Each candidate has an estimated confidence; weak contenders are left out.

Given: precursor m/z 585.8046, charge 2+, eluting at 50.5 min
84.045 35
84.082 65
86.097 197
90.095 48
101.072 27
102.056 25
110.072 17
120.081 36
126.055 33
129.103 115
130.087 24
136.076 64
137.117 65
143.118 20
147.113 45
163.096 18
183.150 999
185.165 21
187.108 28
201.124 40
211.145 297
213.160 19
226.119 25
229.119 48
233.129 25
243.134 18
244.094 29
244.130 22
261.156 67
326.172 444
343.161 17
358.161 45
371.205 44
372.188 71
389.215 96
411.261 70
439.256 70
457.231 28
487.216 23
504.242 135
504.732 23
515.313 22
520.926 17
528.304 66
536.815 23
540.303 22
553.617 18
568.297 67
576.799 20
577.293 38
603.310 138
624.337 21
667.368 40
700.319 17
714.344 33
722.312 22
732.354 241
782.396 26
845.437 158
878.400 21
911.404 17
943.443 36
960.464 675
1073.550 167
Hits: {"PIDIEVDQNK": "99%"}
Theoretical neutral mass: 1169.5928 Da; Mass error: +1.6 ppm; Cleavages seen: 9 of 9; Protein match: REST corepressor 1 (RCOR1, Q9UKL0); Position in protein: 272-281; Precursor neutral mass: 1169.595 Da; Stretches of unproven order: none
Assignments:
84.05  imm. E-H2O
84.08  imm. K-NH3
86.10  imm. L/I
101.07  imm. Q
102.06  imm. E
129.10  y1-H2O
130.09  y1-NH3
147.11  y1
183.15  a2
201.12  int(ID-CO)
211.15  b2
229.12  int(ID)
243.13  int(IE)
244.09  int(DQ)
244.13  y2-NH3
261.16  y2
326.17  b3
343.16  int(VDQ)
358.16  int(DIE)
371.21  y3-H2O
372.19  y3-NH3
389.22  y3
411.26  a4
439.26  b4
457.23  int(DIEV)
487.22  y4-NH3
504.24  y4
540.30  a5
568.30  b5
576.80  parent-H2O(2+)
577.29  parent-NH3(2+)
603.31  y5
667.37  b6
714.34  y6-H2O
732.35  y6
782.40  b7
845.44  y7
943.44  y8-NH3
960.46  y8
1073.55  y9

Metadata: Sample species: Homo sapiens. SILAC-labelled U2OS cells; tryptic digest; TiO2 phosphopeptide enrichment (two rounds); SCX fractionation into 5 fractions; LC-MS/MS on Q Exactive. Conditions of this sample: strain: U2OS; material: cells; time: 2 h; extract: TiO2 phosphopeptide enrichment; method: SILAC; Q Exactive; fraction: TiO2 round 1, SCX fraction 02. The experiment used HCD for fragmentation.